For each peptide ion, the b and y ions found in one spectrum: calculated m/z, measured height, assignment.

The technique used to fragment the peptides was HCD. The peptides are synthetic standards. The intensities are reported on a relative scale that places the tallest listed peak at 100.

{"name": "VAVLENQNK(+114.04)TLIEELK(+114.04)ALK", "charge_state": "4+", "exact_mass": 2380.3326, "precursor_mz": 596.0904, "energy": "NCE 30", "masses": [147.113, 171.113, 260.197, 270.181, 331.234, 343.732, 383.265, 472.774, 512.308, 529.316, 555.799, 573.372, 585.858, 606.323, 626.351, 662.865, 667.032, 686.456, 704.727, 737.750, 757.451, 814.473, 815.499, 868.452, 878.502, 935.523, 944.541, 1000.045, 1056.587, 1057.625, 1170.709, 1271.757], "heights": [39, 100, 14, 33, 31, 7, 8, 8, 3, 14, 4, 49, 3, 6, 4, 5, 7, 33, 6, 7, 8, 12, 48, 4, 5, 21, 77, 17, 15, 44, 9, 8], "ann": ["y1", "b2", "y2", "b3", "y3", "y5 2+", "b4", "y7 2+", "b5", "y8 2+", "b9 2+", "y4", "y9 2+", "b10 2+", "b6", "b11 2+", "y15 3+", "y5", "y16 3+", "y17 3+", "y11 2+", "y12 2+", "y6", "b8", "y13 2+", "y14 2+", "y7", "y15 2+", "y16 2+", "y8", "y9", "y10"]}

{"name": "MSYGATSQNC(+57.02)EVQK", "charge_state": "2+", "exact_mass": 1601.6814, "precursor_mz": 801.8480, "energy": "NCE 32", "masses": [147.113, 219.080, 275.171, 374.240, 503.282, 611.249, 663.313, 692.812, 777.356, 905.415, 992.447, 1093.494, 1164.531, 1221.553, 1384.616], "heights": [19, 34, 26, 21, 17, 5, 33, 6, 50, 28, 71, 100, 26, 62, 18], "ann": ["y1", "b2", "y2", "y3", "y4", "b6", "y5", "y12 2+", "y6", "y7", "y8", "y9", "y10", "y11", "y12"]}

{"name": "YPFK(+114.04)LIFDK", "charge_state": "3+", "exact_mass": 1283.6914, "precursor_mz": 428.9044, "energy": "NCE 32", "masses": [147.113, 205.108, 261.123, 261.650, 262.140, 325.668, 408.192, 409.208, 512.795, 522.292, 561.321, 635.376, 650.330, 877.514, 1024.583], "heights": [43, 1, 15, 2, 61, 2, 4, 100, 3, 45, 10, 30, 5, 7, 7], "ann": ["y1", "y3 2+", "b2", "y4 2+", "y2", "b4 2+", "b3", "y3", "y7 2+", "y4", "y8 2+", "y5", "b4", "y6", "y7"]}

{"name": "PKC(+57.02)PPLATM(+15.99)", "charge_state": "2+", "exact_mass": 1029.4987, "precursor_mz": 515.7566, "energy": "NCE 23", "masses": [166.053, 226.155, 267.101, 338.138, 382.710, 386.186, 433.234, 451.222, 548.275, 645.328, 693.375, 764.412, 805.358, 865.460, 933.453], "heights": [100, 50, 85, 32, 3, 38, 20, 5, 14, 41, 35, 64, 58, 61, 10], "ann": ["y1", "b2", "y2", "y3", "b7 2+", "b3", "b8 2+", "y4", "y5", "y6", "b6", "b7", "y7", "b8", "y8"]}